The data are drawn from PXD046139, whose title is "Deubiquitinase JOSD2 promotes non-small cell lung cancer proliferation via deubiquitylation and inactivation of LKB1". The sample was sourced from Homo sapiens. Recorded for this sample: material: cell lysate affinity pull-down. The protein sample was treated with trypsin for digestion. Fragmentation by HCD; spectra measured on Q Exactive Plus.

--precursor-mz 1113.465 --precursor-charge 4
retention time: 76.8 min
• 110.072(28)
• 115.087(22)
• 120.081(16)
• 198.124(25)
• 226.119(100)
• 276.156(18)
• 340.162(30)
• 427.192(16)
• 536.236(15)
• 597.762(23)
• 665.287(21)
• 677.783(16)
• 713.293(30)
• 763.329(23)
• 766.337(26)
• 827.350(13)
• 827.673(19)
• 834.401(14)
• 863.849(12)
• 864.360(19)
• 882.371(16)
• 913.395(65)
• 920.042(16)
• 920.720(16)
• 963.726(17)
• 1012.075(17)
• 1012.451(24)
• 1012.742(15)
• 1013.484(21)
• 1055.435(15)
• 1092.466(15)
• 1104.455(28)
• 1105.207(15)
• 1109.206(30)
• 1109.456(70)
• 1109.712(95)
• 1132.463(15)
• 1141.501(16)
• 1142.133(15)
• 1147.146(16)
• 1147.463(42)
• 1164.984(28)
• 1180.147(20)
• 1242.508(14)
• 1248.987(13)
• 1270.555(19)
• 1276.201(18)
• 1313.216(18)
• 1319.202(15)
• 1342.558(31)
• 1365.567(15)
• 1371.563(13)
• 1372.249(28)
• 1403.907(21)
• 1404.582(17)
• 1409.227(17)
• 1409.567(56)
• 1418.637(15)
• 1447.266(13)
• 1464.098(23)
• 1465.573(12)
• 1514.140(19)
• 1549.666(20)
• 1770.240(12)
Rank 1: PQNSAQTADGSHC[Carbamidomethyl]AVSDVEMQEHYDEFFEEVFTEMEEK (0.99)
Chemical formula: C188H272N48O72S3; Calculated mass: 4449.8260 Da; Intensity explained: 57%; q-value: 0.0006; Protein's organism: Homo sapiens; Measured neutral mass: 4449.831 Da; Order not fixed by the main ion series: P1-Q2, A5-D9, G10-H12, S16-D17, V18-H23, Y24-D25, E26-F27, M35-E36, E37-K38
What each peak is: 276.156 y2, 536.236 y4, 665.287 y5, 766.337 y6, 1012.451 y8, 1141.501 y9, 1270.555 y10, 1464.098 y23 2+, 1409.227 y36 3+, 226.119 b2, 340.162 b3, 427.192 b4, 913.395 b9, 597.762 b12 2+, 677.783 b13 2+, 713.293 b14 2+, 863.849 b17 2+, 827.350 b23 3+, 920.042 b25 3+, 1012.075 b27 3+, 1147.146 b30 3+, 1180.147 b31 3+, 198.124 a2, 1109.206 precursor-NH3 4+, 110.072 imm H, 120.081 imm F, 1109.456 precursor-NH3 4+ isotope, 1109.712 precursor-NH3 4+ 2nd isotope, 1409.567 y36 3+ isotope